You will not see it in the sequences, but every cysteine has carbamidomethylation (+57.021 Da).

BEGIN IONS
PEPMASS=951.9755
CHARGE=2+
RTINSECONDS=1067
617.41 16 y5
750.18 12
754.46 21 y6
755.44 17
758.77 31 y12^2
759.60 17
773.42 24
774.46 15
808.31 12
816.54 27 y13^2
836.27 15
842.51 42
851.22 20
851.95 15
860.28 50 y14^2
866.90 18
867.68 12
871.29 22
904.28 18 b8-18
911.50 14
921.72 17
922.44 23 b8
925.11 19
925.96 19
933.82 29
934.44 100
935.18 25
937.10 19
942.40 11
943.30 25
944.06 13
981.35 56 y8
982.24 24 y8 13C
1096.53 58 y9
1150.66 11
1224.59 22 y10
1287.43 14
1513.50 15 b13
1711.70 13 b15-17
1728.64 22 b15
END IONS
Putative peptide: SPSDEYKDNLHQVSKR (0.99)
Modified residues: none; Chemical formula: C80H127N25O29; Precursor mass error: +7.0 ppm; Explained intensity: 42%; Backbone bonds with an ion: 10 of 15; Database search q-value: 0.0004; Protein: mRNA turnover protein 4 homolog (MRTO4, Q9UKD2); Species: Homo sapiens

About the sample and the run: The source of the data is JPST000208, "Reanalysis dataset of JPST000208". The origin of the sample is Homo sapiens. Recorded for this sample: material: cultured cells; health: colorectal cancer; mixed cell lines: SW480 (non-metastatic) and SW620 (metastatic). Digested with trypsin. The peptides were measured on LTQ Orbitrap Velos. Low-resolution MS/MS; allow 0.5 m/z on fragment masses.